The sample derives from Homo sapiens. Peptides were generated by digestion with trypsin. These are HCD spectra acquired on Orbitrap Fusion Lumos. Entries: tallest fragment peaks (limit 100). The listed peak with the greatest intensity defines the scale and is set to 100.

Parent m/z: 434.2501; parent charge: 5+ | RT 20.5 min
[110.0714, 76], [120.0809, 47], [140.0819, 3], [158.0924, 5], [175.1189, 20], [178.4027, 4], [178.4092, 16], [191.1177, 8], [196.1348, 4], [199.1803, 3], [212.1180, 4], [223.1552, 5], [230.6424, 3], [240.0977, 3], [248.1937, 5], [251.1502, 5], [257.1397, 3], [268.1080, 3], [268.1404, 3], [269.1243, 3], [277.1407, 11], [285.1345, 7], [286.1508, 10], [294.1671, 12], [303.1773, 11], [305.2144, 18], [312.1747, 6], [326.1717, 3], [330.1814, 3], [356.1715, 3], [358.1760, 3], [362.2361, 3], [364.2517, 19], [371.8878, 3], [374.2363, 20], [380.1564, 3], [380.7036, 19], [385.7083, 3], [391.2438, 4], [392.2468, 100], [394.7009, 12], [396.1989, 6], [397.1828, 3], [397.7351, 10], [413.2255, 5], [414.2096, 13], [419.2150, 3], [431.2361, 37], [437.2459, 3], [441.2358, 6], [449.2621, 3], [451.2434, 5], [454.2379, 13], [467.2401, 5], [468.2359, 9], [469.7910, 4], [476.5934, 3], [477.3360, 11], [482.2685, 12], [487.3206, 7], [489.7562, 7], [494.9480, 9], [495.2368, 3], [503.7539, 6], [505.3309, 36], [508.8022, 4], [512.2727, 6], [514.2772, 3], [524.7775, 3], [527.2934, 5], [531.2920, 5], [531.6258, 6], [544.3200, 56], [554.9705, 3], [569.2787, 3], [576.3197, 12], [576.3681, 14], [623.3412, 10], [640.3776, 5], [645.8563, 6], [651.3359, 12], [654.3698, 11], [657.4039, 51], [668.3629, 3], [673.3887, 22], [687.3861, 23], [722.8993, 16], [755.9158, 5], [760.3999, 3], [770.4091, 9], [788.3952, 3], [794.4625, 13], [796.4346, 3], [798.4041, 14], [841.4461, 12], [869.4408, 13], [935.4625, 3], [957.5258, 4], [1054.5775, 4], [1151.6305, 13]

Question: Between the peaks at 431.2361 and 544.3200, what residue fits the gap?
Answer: The peaks are 113.0839 apart, matching leucine or isoleucine (L/I) with residue mass 113.0841.

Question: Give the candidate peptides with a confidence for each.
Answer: (tmtpro)-SLAFHRPPYHLLQQR
Confidence in the match: 0.99

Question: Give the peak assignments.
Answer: 392.2468 = b1 | 110.0714 = immonium H | 544.3200 = y4 | 657.4039 = y5 | 120.0809 = immonium F | 431.2361 = y3 | 505.3309 = b2 | 687.3861 = b9++ | 175.1189 = y1 | 364.2517 = a1 | 305.2144 = whole tag | 722.8993 = y11++ | 576.3681 = b3 | 414.2096 = y3-NH3 | 794.4625 = y6 | 1151.6305 = y9 | 294.1671 = int. HR | 482.2685 = y11+++ | 576.3197 = y9++ | 654.3698 = y10++ | 303.1773 = y2 | 477.3360 = a2 | 286.1508 = y2-NH3 | 397.7351 = y6++ | 285.1345 = int. FH | 487.3206 = b2-H2O | 512.2727 = int. AFHR | 531.6258 = y12+++ isotope | 441.2358 = int. FHR | 645.8563 = y10-NH3++ | 158.0924 = y1-NH3 | 531.2920 = y12+++ | 413.2255 = y3-H2O | 527.2934 = y4-NH3 | 755.9158 = b10++ | 251.1502 = int. HL | 223.1552 = int. HL-CO | 640.3776 = y5-NH3 | 508.8022 = b6++ | 1054.5775 = y8 | 957.5258 = y7 | 554.9705 = y13+++ | 796.4346 = y12++ | 356.1715 = int. AFH | 358.1760 = int. PPY | 257.1397 = int. FH-CO | 514.2772 = int. RPPY | 495.2368 = int. PPYH | 371.8878 = b7+++

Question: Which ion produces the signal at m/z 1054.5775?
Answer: The identity of the m/z 1054.5775 peak is y8: the last 8 residues (PYHLLQQR), charge 1+.

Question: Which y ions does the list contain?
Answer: y1, y2, y3, y4, y5, y6, y7, y8, y9, y10, y11, y12 and y13.

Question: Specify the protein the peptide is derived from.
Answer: Enhancer of mRNA-decapping protein 4 (EDC4, Q6P2E9), residues 855 to 869.

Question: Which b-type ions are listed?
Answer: b1, b2, b3, b6, b7, b9 and b10.